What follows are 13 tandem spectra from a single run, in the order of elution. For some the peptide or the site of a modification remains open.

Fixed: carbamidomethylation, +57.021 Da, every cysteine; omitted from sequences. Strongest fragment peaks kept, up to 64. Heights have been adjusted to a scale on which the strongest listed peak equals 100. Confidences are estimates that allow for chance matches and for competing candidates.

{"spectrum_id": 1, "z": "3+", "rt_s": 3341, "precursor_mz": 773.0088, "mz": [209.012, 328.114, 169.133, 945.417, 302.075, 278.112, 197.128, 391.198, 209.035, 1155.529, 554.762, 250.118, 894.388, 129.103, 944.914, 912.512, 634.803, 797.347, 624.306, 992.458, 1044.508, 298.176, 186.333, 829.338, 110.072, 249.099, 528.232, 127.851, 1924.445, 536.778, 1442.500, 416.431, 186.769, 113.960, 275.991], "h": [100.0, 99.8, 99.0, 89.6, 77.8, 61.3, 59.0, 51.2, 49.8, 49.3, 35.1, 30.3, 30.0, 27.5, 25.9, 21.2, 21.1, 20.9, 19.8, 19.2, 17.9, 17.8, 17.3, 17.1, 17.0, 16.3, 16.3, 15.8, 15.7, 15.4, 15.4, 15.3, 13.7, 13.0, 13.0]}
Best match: DDPVTLQYCDPQHIDSM[Oxidation]HK as its M+2 isotope (60%)
Assignments: Imm-H (110.072); y1-H2O (129.103); b3 (328.114); b5 (528.232); y9++ (554.762); y13-NH3++ (829.338); y14++ (894.388); y15++ (944.914); y15++ M+1 (945.417)

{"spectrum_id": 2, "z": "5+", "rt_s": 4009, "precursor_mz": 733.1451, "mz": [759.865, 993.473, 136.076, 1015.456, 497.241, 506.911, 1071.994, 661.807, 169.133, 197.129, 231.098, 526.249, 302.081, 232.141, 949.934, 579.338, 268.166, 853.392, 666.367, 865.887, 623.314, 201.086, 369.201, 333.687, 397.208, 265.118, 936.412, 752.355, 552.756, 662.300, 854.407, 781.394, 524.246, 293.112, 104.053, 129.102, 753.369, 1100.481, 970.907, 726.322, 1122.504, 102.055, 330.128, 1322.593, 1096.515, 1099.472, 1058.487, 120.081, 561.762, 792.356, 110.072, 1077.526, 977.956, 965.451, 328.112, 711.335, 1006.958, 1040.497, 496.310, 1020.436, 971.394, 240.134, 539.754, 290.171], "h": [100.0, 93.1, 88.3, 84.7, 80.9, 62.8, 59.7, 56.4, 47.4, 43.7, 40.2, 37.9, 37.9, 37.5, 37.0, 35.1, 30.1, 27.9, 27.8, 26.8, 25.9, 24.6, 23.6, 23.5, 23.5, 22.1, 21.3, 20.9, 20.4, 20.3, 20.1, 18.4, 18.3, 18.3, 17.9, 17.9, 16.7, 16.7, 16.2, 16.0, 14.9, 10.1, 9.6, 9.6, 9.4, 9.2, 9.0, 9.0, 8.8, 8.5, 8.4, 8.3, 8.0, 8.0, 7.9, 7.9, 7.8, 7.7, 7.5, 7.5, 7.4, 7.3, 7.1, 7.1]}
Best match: YEEM[Oxidation]NKPSAPLTSHEPAMIPVAEEPDDSPIHGR as its M+1 isotope (90%)
Assignments: Imm-E (102.055); Imm-M (104.053); Imm-H (110.072); Imm-Y (136.076); internal-PV-CO (169.133); internal-PV (197.129); internal-AE (201.086); y2 (232.141); a2 (265.118); internal-PVA (268.166); y5++ (290.171); b2 (293.112); internal-PDD (328.112); internal-AEE (330.128); y6++ (333.687); y3 (369.201); internal-PVAE (397.208); y9++ (497.241); y14+++ (506.911); internal-PVAEE (526.249); y10-H2O++ (552.756); y10++ (561.762); y5 (579.338); y12++ (661.807); y6 (666.367); y13++ (711.335); y14++ (759.865); y7 (781.394); b14-H2O++ (792.356); b15++ (865.887); b17++ (949.934); y9 (993.473); b18++ (1015.456); b19++ (1071.994); y12 (1322.593)

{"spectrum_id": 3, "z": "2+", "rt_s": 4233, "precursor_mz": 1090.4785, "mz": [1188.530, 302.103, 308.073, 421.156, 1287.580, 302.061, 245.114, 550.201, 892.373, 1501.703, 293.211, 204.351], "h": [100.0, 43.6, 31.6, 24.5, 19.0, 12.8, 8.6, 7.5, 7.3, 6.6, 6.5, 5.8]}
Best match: M[Oxidation]CLEGADVVPAQEIAECDR as its M+1 isotope (90%)
Assignments: b2 (308.073); b3 (421.156); b4 (550.201); y7 (892.373); y10 (1188.530); b12 (1287.580); y13 (1501.703)

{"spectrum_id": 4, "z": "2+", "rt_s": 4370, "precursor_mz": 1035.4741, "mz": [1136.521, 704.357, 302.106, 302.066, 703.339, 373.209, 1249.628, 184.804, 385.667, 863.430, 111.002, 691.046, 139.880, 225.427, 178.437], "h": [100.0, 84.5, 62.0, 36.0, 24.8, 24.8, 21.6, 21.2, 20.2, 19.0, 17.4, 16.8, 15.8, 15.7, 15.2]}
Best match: ETPGSN[Deamidated]YALPYGDPYAPEK (35%) or ETPGSNYALPYGDPYAPEK as its M+1 isotope (25%)
Assignments (top candidate): y3 (373.209); y6 (704.357); y10 (1136.521); y11 (1249.628)

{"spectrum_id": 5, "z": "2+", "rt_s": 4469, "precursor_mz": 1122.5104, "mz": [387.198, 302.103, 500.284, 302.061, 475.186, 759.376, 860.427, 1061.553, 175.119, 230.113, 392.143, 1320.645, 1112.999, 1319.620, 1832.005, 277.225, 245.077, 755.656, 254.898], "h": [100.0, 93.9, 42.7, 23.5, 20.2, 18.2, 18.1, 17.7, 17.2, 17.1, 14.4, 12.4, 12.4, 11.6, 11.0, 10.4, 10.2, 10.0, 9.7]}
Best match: QTFDESNTEETVTCVLPDR as its M+3 isotope (90%)
Assignments: y1 (175.119); b2 (230.113); internal-DE (245.077); y3 (387.198); internal-FDE (392.143); b4-NH3 (475.186); y4 (500.284); y6 (759.376); y7 (860.427)

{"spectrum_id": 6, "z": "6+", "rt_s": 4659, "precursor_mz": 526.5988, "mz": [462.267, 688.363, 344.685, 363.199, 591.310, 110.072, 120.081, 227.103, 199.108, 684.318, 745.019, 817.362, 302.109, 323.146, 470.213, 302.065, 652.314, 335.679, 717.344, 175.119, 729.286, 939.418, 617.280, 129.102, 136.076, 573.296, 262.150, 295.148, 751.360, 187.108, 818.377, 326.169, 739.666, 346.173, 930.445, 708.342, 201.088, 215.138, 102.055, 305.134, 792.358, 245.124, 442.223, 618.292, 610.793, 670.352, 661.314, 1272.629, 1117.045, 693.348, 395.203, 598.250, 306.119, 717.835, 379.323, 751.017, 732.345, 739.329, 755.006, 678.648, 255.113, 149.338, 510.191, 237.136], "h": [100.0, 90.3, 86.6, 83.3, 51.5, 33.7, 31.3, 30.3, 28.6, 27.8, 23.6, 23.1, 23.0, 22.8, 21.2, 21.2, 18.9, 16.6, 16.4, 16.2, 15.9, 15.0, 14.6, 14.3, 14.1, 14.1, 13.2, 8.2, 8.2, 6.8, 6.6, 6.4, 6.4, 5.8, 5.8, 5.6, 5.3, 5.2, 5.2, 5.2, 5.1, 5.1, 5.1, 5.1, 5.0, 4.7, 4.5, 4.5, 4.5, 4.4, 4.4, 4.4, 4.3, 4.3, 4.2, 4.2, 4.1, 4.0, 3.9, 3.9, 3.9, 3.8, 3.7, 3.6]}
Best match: ANHFFAELPDKDLHHYDVTITPEVTSR as its M+2 isotope (99%)
Assignments: Imm-E (102.055); Imm-H (110.072); Imm-F (120.081); Imm-Y (136.076); y1 (175.119); internal-TP (199.108); internal-AE (201.088); internal-TI (215.138); internal-PE (227.103); y2-NH3 (245.124); y2 (262.150); a3 (295.148); b3-H2O (305.134); b3-NH3 (306.119); b3 (323.146); internal-LPD (326.169); y6-H2O++ (335.679); y6++ (344.685); y3-NH3 (346.173); y3 (363.199); a4 (442.223); y4 (462.267); b4 (470.213); y5-H2O (573.296); y5 (591.310); b5 (617.280); y6-H2O (670.352); b17+++ (684.318); y6 (688.363); b18+++ (717.344); b19+++ (751.017); b7 (817.362); b8 (930.445); b22-H2O++ (1272.629)

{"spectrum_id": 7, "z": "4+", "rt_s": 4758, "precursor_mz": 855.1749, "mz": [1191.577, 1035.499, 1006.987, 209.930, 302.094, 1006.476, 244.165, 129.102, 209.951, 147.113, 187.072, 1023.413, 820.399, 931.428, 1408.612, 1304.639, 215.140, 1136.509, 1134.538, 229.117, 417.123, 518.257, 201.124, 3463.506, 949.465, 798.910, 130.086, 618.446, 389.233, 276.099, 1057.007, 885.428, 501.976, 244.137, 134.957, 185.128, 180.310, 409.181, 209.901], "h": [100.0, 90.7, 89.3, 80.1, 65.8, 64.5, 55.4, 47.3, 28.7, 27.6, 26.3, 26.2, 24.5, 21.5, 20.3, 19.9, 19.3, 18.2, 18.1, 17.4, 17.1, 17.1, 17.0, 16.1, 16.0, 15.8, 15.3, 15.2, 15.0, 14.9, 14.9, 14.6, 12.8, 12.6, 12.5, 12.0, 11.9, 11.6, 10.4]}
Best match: DLKEGENVKVDAPSIADDDVLGVSQDSQTLEK as its M+3 isotope (90%)
Assignments: y1-H2O (129.102); y1-NH3 (130.086); y1 (147.113); a2 (201.124); b2 (229.117); internal-ADD (302.094); y3 (389.233); internal-ADDD (417.123); y9++ (518.257); y7 (820.399); b8 (885.428); y8-NH3 (931.428); b19++ (1006.476); b19++ M+1 (1006.987); y9 (1035.499); y11 (1191.577)

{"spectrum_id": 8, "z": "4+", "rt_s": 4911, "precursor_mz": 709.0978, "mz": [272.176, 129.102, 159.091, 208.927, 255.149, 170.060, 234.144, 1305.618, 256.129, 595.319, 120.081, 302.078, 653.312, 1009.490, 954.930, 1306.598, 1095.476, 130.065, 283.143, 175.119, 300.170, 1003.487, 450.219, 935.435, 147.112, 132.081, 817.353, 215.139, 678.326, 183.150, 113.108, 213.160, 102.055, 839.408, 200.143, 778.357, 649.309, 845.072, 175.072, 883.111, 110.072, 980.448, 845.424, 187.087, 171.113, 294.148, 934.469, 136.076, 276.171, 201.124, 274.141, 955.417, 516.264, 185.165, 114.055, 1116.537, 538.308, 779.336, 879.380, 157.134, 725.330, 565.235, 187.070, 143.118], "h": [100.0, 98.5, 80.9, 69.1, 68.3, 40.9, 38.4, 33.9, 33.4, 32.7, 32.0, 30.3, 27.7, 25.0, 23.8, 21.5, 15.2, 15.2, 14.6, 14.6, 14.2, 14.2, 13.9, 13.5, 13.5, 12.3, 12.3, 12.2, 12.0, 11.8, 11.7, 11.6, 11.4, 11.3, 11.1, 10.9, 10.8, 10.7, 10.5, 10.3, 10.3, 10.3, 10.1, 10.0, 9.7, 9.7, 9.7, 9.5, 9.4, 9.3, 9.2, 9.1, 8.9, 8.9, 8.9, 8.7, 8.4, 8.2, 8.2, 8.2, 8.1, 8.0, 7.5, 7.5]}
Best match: WLEDGNIHSSIFKPIDSSQIDTDSK as its M+1 isotope (85%)
Assignments: Imm-E (102.055); Imm-H (110.072); Imm-F (120.081); y1-H2O (129.102); y1 (147.112); Imm-W (159.091); y2 (234.144); a2 (272.176); b2 (300.170); y4 (450.219); y12++ (653.312); y6 (678.326); y23+++ (845.072); y17++ (934.469); y9 (980.448); y10 (1095.476); y12 (1305.618)

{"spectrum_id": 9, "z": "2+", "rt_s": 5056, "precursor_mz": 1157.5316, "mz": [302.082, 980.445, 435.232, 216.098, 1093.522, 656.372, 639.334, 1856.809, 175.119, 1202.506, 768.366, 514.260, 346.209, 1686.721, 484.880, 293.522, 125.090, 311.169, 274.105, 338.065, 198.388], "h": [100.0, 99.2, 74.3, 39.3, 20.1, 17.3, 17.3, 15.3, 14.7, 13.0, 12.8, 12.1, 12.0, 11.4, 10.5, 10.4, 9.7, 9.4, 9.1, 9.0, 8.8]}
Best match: NTLQGLSDM[Oxidation]QDLPDEGFPYR as its M+2 isotope (90%)
Assignments: y1 (175.119); b2 (216.098); b3-H2O (311.169); y3 (435.232); b5 (514.260); y5 (639.334); y6 (768.366); y8 (980.445); y9 (1093.522); b11-NH3 (1202.506)

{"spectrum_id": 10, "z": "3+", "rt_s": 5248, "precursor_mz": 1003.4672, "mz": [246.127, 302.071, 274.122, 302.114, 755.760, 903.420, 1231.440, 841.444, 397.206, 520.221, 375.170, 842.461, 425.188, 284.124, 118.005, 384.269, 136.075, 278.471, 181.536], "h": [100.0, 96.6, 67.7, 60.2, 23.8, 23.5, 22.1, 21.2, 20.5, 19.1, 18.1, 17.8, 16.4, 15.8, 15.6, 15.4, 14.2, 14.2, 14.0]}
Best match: CLTYNQEDRPDVLTM[Oxidation]AQDPYLAYSK as its M+1 isotope (60%)
Assignments: Imm-Y (136.075); a2 (246.127); b2 (274.122); b3 (375.170); y3 (397.206); b4-H2O (520.221); y7 (841.444)

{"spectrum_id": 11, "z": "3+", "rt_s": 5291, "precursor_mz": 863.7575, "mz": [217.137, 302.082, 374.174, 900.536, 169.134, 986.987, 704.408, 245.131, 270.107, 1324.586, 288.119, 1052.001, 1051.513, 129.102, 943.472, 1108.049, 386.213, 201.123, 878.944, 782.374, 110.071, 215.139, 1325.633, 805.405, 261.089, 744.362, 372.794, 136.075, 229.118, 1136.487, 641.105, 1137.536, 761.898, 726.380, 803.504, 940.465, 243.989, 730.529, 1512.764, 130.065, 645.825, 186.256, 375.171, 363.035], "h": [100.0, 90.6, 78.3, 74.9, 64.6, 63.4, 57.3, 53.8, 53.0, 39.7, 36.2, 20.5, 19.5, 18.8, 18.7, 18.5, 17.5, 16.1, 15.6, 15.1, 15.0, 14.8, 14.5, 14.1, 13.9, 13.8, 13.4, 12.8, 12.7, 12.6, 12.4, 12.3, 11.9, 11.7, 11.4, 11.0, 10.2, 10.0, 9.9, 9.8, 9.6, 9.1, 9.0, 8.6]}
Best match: LMELESEFSAHNYHPVPVVFSR as its M+1 isotope (99%)
Assignments: Imm-H (110.071); Imm-Y (136.075); a2 (217.137); b2 (245.131); internal-ME (261.089); b3 (374.174); y6 (704.408); y12++ (726.380); y13++ (761.898); y15++ (878.944); y8 (900.536); y16++ (943.472); y17++ (986.987); y18++ (1051.513); y19++ (1108.049)

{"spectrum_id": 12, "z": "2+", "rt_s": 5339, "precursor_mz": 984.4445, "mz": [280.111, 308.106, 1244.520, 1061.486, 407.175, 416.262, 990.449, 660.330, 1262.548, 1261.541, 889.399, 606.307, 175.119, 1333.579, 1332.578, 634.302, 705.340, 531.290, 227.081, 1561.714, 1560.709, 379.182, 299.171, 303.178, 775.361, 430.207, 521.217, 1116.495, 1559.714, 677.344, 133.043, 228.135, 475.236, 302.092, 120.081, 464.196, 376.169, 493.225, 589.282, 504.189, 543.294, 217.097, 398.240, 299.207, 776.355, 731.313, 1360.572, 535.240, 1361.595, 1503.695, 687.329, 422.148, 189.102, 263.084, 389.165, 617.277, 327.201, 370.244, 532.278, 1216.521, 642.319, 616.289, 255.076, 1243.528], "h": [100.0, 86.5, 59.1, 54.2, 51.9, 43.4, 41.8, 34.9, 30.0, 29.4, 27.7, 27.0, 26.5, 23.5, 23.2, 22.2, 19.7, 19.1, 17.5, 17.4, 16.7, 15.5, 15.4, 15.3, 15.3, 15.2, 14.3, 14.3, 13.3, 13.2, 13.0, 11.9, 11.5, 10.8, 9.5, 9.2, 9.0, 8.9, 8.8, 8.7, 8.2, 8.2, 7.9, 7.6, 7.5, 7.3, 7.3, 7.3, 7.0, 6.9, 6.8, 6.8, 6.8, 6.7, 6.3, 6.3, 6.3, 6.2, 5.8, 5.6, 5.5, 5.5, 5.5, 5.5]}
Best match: CFVGGLAW[Oxidation]ATNDEDLQR (75%)
Assignments: Imm-F (120.081); a1 (133.043); y1 (175.119); internal-GGL (228.135); a2 (280.111); internal-GGLA (299.171); y2 (303.178); b2 (308.106); internal-VGGL (327.201); a3 (379.182); b3-H2O (389.165); b3 (407.175); y3 (416.262); b4 (464.196); a5 (493.225); b5 (521.217); y4 (531.290); a6 (606.307); b6-H2O (616.289); b6 (634.302); y5-H2O (642.319); y5 (660.330); a7 (677.344); b7-H2O (687.329); b7 (705.340); y6 (775.361); y7 (889.399); y8 (990.449); y9 (1061.486); y14 (1561.714)

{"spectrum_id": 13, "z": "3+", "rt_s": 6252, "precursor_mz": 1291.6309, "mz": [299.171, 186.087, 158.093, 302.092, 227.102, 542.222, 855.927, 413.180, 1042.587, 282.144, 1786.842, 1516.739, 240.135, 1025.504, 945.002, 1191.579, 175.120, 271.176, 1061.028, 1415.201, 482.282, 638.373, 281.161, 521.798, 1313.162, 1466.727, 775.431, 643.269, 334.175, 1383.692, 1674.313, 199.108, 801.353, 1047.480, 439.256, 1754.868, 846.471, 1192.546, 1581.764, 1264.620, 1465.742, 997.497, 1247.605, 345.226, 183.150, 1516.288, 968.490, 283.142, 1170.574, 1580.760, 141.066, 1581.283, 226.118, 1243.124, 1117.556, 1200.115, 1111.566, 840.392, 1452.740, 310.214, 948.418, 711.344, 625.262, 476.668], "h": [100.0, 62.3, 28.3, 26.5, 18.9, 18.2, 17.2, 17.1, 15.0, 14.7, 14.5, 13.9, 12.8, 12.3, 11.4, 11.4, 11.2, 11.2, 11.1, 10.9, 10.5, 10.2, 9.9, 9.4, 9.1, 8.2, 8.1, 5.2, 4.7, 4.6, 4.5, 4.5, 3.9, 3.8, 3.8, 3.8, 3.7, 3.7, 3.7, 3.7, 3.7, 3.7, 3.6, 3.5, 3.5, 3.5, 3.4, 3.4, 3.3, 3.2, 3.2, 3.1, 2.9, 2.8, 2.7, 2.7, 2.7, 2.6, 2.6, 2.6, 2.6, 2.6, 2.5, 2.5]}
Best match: NALPEWETTGFVEYIAGGPQPGGM[Oxidation]YFPVAHGVHAVR as its M+2 isotope (95%)
Assignments: a2 (158.093); y1 (175.120); b2 (186.087); internal-PE-CO (199.108); internal-PQ (226.118); internal-PE (227.102); a3 (271.176); b3-H2O (281.161); b3-NH3 (282.144); internal-GPQ (283.142); b3 (299.171); y3 (345.226); internal-PEW (413.180); y4 (482.282); y10++ (521.798); internal-PEWE (542.222); y6 (638.373); internal-PEWET (643.269); b6 (711.344); y7 (775.431); b7 (840.392); y8 (846.471); y16++ (855.927); y18++ (968.490); y20++ (1025.504); y10 (1042.587); y21++ (1061.028); y22++ (1117.556); y33+++ (1191.579); y25++ (1313.162); y27++ (1415.201); y28++ (1465.742); y30++ (1580.760); y33-CH4SO++ (1754.868); y33++ (1786.842)

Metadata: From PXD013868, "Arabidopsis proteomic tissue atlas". The specimen is from Arabidopsis thaliana. Recorded for this sample: strain: Columbia-0; genotype: wild type. Enzyme: trypsin. Acquired on Q Exactive HF with HCD.